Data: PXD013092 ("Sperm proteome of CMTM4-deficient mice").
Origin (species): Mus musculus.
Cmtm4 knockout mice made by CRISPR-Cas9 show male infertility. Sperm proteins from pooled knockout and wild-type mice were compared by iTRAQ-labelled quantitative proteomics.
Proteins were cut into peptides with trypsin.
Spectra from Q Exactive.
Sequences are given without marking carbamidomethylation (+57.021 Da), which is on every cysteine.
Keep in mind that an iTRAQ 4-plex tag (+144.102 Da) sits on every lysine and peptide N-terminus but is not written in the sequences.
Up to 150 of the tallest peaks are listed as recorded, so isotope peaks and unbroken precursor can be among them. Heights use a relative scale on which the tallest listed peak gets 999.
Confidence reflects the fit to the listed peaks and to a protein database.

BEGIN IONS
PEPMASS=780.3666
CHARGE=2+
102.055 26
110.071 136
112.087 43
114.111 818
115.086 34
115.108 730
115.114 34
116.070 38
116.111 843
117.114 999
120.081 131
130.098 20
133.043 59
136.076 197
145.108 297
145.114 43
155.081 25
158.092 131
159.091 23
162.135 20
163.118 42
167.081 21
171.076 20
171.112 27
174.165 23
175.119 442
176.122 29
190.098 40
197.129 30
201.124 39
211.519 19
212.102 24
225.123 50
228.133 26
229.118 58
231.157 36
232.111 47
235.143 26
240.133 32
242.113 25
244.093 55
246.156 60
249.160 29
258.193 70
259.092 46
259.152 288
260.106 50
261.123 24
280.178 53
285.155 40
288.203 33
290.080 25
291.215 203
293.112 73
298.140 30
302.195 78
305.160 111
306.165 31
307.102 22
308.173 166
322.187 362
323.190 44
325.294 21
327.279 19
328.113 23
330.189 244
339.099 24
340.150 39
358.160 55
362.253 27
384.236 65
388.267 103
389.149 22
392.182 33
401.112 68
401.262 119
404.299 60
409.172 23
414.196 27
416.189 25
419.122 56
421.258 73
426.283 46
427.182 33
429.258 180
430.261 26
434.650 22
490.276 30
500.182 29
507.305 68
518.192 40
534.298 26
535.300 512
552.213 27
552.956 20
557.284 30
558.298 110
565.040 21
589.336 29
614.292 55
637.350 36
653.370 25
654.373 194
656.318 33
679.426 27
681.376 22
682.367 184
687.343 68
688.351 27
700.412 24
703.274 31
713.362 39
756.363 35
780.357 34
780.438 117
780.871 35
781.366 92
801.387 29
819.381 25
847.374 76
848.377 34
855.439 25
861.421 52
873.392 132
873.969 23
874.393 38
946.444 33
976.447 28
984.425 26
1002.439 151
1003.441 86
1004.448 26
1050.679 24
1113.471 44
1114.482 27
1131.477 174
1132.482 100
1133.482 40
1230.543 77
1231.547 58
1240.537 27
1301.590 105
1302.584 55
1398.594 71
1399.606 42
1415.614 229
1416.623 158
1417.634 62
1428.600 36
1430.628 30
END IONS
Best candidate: NAVEECVYEFR
Chance of being right: 99%
PTMs: only the fixed ones
Calculated monoisotopic mass: 1558.7208 Da
Share of listed intensity explained: 65%
Cleavages seen: 9 of 10
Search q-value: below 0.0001
Precursor neutral mass: 1558.719 Da
Order not fixed by the main ion series: Y8-E9
Interpreted peaks:
ion	m/z
y1	175.119
y2	322.187
y4	614.292
y5	713.362
y6	873.392
y7	1002.439
y8	1131.477
y9	1230.543
y10	1301.590
b1	259.152
b2	330.189
b3	429.258
b4	558.298
b5	687.343
b6	847.374
b7	946.444
y1-17	158.092
y2-17	305.160
y7-18	984.425
y8-18	1113.471
a1	231.157
a2	302.195
a3	401.262
a6	819.381
internal-AV	171.112
internal-VE-28	201.124
internal-VE	229.118
internal-CV-28	232.111
internal-EE	259.092
internal-CV	260.106
internal-EC	290.080
internal-YE	293.112
internal-VEE-18	340.150
internal-VEE	358.160
internal-ECV	389.149
internal-VYE	392.182
internal-EEC-18	401.112
internal-EEC	419.122
internal-VEEC	518.192
internal-ECVY	552.213
imm. E	102.055
imm. R-17	112.087
imm. F	120.081
imm. C(cam)	133.043
imm. Y	136.076
tag ion	145.108
reporter	114.111
reporter	115.108
reporter	115.114
reporter	116.111
reporter	117.114
y1 M+1	176.122
y2-17 M+1	306.165
y2 M+1	323.190
b3 M+1	430.261
b5 M+1	688.351
b6 M+1	848.377
y6 M+1	874.393
y7 M+1	1003.441
y7 M+2	1004.448
y8-18 M+1	1114.482
y8 M+1	1132.482
y8 M+2	1133.482
y9 M+1	1231.547
y10 M+1	1302.584